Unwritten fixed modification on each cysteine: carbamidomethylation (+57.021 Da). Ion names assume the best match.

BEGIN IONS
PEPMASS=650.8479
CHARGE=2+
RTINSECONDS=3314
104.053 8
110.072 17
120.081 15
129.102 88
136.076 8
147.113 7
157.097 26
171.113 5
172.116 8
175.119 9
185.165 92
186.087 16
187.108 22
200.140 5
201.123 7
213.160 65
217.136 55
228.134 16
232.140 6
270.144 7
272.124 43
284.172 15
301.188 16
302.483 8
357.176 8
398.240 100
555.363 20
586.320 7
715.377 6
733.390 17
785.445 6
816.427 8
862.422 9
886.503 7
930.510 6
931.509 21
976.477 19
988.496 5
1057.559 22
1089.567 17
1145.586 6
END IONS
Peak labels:
imm. H	110.072
imm. F	120.081
a2	129.102
y1	147.113
b2	157.097
b3	272.124
y2	284.172
y8	930.510
Likeliest peptide: GVDVGSIEFIHK [0.90]
Modifications: none | Elemental formula: C59H93N15O18 | Theoretical neutral mass: 1299.6823 Da | Matched intensity: 26% | Bonds covered: 5 of 11 | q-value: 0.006 | Precursor neutral mass: 1299.681 Da | Order not shown by the fragments: G1-V2, G5-I10
Probable co-eluting peptide: LVINEFSTPPGK/2 at m/z 651.36, with b2 213.160, y3 301.188, y4 398.240, y6 586.320, y7 733.390, y9 976.477

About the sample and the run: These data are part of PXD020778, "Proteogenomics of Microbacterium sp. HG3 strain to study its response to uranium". Species sampled: Microbacterium sp. Experimental condition: strain: HG3. The digestion used trypsin. The experiment used Q Exactive HF as its mass spectrometer.